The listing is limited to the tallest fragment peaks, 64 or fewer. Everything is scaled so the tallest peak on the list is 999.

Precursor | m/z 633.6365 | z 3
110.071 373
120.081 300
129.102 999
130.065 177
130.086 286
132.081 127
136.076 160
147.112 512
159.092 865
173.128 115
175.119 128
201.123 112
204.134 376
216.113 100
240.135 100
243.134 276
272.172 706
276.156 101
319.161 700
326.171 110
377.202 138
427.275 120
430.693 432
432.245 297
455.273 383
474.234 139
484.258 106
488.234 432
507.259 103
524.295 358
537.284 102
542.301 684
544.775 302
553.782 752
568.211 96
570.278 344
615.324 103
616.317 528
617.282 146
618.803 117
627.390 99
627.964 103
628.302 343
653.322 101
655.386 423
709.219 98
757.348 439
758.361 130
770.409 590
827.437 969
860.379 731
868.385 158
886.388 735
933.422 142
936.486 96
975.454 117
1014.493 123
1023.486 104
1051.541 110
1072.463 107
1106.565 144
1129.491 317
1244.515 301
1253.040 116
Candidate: RANISLDGWEENHTEK
Estimated confidence: almost certain
Molecular formula: C80H123N25O29
Calculated monoisotopic mass: 1897.8919 Da
Precursor mass error: -2.2 ppm
Intensity explained: 51%
Bonds covered: 11 of 15
Organism: Homo sapiens
Identified fragments: y1 = 147.11 | y2 = 276.16 | y3 = 377.20 | y5 = 628.30 | y6 = 757.35 | y7 = 886.39 | y8 = 1072.46 | y9 = 1129.49 | y10 = 1244.52 | b4 = 455.27 | b5 = 542.30 | b6 = 655.39 | b7 = 770.41 | b8 = 827.44 | b9^2 = 507.26 | y1-H2O = 129.10 | y1-NH3 = 130.09 | y7-H2O = 868.39 | b5-H2O = 524.30 | a4 = 427.28 | a6 = 627.39 | precursor-NH3^3 = 627.96 | IS-CO internal = 173.13 | IS internal = 201.12 | imm. H = 110.07 | imm. W = 159.09

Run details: The sample was sourced from Homo sapiens. Precursor fragmentation: HCD.